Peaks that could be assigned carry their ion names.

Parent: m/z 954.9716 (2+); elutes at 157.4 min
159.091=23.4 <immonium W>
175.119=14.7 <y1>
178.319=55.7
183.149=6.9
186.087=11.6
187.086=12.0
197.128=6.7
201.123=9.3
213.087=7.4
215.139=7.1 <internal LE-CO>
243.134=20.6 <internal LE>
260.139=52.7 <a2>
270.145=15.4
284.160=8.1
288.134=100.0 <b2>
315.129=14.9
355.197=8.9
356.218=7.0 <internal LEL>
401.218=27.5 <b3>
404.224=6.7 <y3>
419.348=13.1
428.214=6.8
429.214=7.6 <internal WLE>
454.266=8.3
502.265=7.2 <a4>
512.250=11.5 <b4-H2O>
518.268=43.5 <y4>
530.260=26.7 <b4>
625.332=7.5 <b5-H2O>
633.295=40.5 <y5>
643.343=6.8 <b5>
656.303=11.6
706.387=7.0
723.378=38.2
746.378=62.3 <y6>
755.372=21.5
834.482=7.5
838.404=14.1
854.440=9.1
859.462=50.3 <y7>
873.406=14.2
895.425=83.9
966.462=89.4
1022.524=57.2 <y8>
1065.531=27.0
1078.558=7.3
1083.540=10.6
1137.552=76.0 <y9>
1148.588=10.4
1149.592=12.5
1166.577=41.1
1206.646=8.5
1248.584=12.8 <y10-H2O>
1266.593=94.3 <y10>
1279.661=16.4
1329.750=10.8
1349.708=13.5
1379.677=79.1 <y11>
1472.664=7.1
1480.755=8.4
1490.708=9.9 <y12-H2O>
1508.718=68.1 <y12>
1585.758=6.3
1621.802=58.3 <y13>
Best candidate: TWLELEDYILDNTQR - secure
Modifications: none
Molecular formula: C85H129N21O29
Theoretical neutral mass: 1907.9265 Da
Error: +1.1 ppm
Matched intensity: 60%
Order not shown by the fragments: T1-W2, T13-Q14

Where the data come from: Recorded for this sample: organism: Homo sapiens; method: Orbitrap Fusion Lumos, trypsin digest, EThcD. Protease: trypsin. Fragmentation was done with HCD.